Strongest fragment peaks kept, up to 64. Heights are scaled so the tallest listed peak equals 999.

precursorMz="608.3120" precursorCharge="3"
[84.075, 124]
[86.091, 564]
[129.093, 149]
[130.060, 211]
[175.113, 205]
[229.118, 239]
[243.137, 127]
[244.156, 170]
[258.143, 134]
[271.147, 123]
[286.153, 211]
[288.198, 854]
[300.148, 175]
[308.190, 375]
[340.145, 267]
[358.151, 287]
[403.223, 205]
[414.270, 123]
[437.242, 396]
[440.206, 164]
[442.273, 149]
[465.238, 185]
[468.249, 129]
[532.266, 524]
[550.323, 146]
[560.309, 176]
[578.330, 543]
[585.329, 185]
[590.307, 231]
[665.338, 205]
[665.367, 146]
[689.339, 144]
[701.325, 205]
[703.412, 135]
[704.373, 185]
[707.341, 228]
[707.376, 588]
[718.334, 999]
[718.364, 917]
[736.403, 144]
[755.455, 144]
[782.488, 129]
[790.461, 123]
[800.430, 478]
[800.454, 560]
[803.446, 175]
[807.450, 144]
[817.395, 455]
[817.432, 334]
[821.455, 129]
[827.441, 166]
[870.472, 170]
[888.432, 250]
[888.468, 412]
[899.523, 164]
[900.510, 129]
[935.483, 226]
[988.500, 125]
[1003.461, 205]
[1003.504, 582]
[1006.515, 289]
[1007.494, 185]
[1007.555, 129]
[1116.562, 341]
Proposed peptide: QAAPPIELDAVWEDIR
Reliability: 99%
Other candidates: nothing close
Modifications: none
Molecular formula: C82H127N21O26
Calculated mass: 1821.9261 Da
Precursor error: -6.5 ppm
Bond coverage: 10 of 15
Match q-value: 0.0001
From protein: Pre-mRNA-processing factor 40 homolog A (PRPF40A, O75400)
Position in protein: 756-771
Identified fragments: 288.20 y2; 403.22 y3; 437.24 int PPIE; 465.24 b5; 532.27 y4; 550.32 int PPIEL; 560.31 b6-H2O; 578.33 b6; 701.33 y5-NH3; 707.38 b7; 718.36 y5; 803.45 b8-NH3; 817.43 y6; 888.47 y7; 935.48 b9; 988.50 b10-H2O; 1003.50 y8; 1006.52 b10; 1116.56 y9

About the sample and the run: The sample is from Homo sapiens. Sample conditions: strain: 201B7 induced pluripotent stem cell line (passage 32); material: cell lysate tryptic digest. The proteins had been digested by trypsin. Source instrument: TripleTOF 5600.